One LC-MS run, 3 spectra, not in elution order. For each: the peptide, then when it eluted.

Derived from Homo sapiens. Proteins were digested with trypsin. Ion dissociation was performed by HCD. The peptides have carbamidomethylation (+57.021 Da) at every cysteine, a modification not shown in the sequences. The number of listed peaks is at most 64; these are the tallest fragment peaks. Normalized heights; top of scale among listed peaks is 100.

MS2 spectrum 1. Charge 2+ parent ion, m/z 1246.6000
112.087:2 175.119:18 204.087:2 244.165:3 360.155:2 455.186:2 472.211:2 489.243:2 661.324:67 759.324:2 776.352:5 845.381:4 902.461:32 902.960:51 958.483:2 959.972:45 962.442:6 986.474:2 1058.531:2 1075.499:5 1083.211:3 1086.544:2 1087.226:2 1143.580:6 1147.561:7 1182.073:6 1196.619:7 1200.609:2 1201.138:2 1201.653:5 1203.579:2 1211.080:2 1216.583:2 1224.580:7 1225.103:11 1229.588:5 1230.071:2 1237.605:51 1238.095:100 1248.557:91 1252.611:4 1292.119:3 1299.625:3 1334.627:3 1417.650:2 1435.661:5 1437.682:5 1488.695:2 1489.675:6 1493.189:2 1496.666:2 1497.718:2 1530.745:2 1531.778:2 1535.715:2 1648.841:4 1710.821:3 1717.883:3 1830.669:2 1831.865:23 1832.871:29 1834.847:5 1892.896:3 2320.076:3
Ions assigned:
175.119,y_1
489.243,y_4
661.324,y_6
776.352,y_7
962.442,y_8
1075.499,y_9
1203.579,y_10
1334.627,y_11
1435.661,y_12
902.461,y_15 2+
959.972,y_16 2+
1182.073,y_20 2+
360.155,b_3
845.381,b_7
1530.745,b_13
1831.865,b_15
472.211,y_4-NH3
759.324,y_7-NH3
1417.650,y_12-H2O
1237.605,precursor-H2O 2+
1238.095,precursor-NH3 2+
112.087,imm. R-NH3
902.960,y_15 2+ isotope
1832.871,b_15 isotope
Best candidate: EVMVDDRLVTMQIWDTAGQER
Reliability: 99%
Eluted at 79.5 min

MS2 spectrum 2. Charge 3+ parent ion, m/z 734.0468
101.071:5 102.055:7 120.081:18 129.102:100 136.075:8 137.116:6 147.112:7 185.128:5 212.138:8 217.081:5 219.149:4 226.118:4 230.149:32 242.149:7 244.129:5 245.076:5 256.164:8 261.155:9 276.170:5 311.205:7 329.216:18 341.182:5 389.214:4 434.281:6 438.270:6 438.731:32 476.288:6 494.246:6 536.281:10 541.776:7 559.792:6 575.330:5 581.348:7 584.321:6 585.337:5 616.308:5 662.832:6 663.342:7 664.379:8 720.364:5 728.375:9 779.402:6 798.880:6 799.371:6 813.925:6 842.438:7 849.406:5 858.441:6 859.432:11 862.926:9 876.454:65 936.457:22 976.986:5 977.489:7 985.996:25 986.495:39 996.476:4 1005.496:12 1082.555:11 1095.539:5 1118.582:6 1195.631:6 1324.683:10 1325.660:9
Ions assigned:
147.112,y_1
261.155,y_2
389.214,y_3
536.281,y_4
664.379,y_5
779.402,y_6
876.454,y_7
438.731,y_7 2+
1005.496,y_8
1118.582,y_9
559.792,y_9 2+
798.880,y_13 2+
862.926,y_14 2+
936.457,y_15 2+
985.996,y_16 2+
230.149,b_2
329.216,b_3
476.288,b_4
1082.555,b_9
541.776,b_9 2+
1195.631,b_10
1324.683,b_11
129.102,y_1-H2O
244.129,y_2-NH3
858.441,y_7-H2O
859.432,y_7-NH3
494.246,y_8-H2O 2+
976.986,y_16-H2O 2+
977.489,y_16-NH3 2+
212.138,b_2-H2O
311.205,b_3-H2O
728.375,precursor-NH3 3+
217.081,int. SE
276.170,int. FK
341.182,int. PDK
616.308,int. PDKFQ
101.071,imm. Q
102.055,imm. E
120.081,imm. F
986.495,y_16 2+ isotope
Best candidate: TKVFKDFSELEPDKFQNK
Reliability: 99%
Eluted at 51.4 min

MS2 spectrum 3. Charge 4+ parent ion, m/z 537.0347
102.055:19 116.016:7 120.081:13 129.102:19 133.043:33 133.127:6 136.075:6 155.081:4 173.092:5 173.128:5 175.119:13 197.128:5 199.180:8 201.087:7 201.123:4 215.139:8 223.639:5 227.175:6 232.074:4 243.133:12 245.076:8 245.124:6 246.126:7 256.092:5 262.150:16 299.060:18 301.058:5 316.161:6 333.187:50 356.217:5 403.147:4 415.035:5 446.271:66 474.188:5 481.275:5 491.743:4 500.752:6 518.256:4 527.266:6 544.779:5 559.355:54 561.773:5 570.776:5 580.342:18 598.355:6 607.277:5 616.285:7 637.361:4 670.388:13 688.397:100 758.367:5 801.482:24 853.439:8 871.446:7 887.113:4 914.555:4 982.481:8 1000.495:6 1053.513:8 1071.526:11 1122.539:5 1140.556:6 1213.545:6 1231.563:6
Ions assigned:
175.119,y_1
262.150,y_2
333.187,y_3
446.271,y_4
223.639,y_4 2+
559.355,y_5
688.397,y_6
801.482,y_7
914.555,y_8
201.087,b_2
598.355,b_6
871.446,b_9
1000.495,b_10
500.752,b_10 2+
1071.526,b_11
1231.563,b_12
616.285,b_12 2+
245.124,y_2-NH3
316.161,y_3-NH3
670.388,y_6-H2O
481.275,b_5-H2O
580.342,b_6-H2O
637.361,b_7-H2O
853.439,b_9-H2O
982.481,b_10-H2O
491.743,b_10-H2O 2+
1053.513,b_11-H2O
527.266,b_11-H2O 2+
1213.545,b_12-H2O
607.277,b_12-H2O 2+
102.055,a_1
173.092,a_2
199.180,int. LI-CO
215.139,int. IE-CO
227.175,int. LI
232.074,int. AC
243.133,int. IE
245.076,int. DE
356.217,int. LIE
403.147,int. GTDE
133.043,imm. C(cam)
Best candidate: EAIKGVGTDEACLIEILASR
Reliability: 99%
Eluted at 84.1 min